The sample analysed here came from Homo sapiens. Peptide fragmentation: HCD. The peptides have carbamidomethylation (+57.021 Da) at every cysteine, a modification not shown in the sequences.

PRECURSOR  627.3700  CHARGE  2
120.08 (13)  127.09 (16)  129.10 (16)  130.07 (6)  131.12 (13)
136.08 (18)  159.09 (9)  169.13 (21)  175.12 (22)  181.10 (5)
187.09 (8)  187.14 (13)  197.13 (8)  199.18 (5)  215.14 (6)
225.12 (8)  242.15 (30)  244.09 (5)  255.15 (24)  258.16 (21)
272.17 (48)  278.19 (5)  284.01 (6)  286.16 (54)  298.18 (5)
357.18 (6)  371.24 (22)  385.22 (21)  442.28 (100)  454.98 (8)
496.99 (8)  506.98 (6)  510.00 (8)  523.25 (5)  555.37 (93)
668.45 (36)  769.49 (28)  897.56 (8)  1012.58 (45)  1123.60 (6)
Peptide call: LQDQTLIAVPR
Match probability: 99%
Alternative assignments: none found
Mods: none
Molecular formula: C55H96N16O17
Theoretical neutral mass: 1252.7139 Da
Precursor mass error: +9.2 ppm
Matched intensity: 67%
Protein: Interleukin-36 alpha (IL36A, Q9UHA7)
Protein's organism: Homo sapiens
Observed mass: 1252.725 Da
Residues the ladder does not order: L1-Q2
Fragment assignments:
y1: 175.12
y2: 272.17
y3: 371.24
y4: 442.28
y5: 555.37
y5^2: 278.19
y6: 668.45
y7: 769.49
y8: 897.56
y9: 1012.58
b2: 242.15
b3: 357.18
y2-NH3: 255.15
b2-NH3: 225.12
int. VP-CO: 169.13
int. TL-CO: 187.14
int. VP: 197.13
int. TL: 215.14
int. QD: 244.09